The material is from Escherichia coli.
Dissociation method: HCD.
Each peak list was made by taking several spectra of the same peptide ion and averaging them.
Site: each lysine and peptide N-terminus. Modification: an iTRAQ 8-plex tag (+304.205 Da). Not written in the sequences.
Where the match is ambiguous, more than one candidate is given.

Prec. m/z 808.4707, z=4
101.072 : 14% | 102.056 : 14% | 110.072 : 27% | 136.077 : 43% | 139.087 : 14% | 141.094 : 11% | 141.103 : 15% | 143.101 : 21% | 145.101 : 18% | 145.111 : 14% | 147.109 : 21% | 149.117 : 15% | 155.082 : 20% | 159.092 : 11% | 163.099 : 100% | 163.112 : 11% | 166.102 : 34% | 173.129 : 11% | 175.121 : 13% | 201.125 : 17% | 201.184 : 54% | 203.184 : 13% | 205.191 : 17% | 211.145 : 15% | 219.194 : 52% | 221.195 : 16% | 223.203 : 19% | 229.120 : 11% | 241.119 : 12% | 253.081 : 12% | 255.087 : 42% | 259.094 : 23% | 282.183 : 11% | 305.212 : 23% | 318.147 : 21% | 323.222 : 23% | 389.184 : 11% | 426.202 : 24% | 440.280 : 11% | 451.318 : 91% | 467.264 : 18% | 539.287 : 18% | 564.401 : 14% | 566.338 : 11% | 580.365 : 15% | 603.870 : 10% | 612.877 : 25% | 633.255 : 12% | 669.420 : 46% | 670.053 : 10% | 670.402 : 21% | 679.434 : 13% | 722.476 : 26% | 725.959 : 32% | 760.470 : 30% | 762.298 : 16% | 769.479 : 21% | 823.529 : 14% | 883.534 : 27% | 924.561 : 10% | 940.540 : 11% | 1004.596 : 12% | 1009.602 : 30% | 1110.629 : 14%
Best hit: KLSEGTLLSLDNQIDATTGTIK 99%
Modifications: only the fixed ones
Chemical formula: C120[13C]21H244N35[15N]3O46
Protein match: Multidrug resistance protein MdtA (mdtA, P76397)
Matched peaks: imm. Q (101.072), imm. E (102.056), whole tag (305.212), y1 (451.318), y2 (564.401), b6-H2O 2+ (603.870), b6 2+ (612.877), b7 2+ (669.420), y4 (722.476), b8 2+ (725.959), b9-H2O 2+ (760.470), b9 2+ (769.479), y5 (823.529), b11 2+ (883.534), y6 (924.561), b12 2+ (940.540), b13 2+ (1004.596), y8 (1110.629)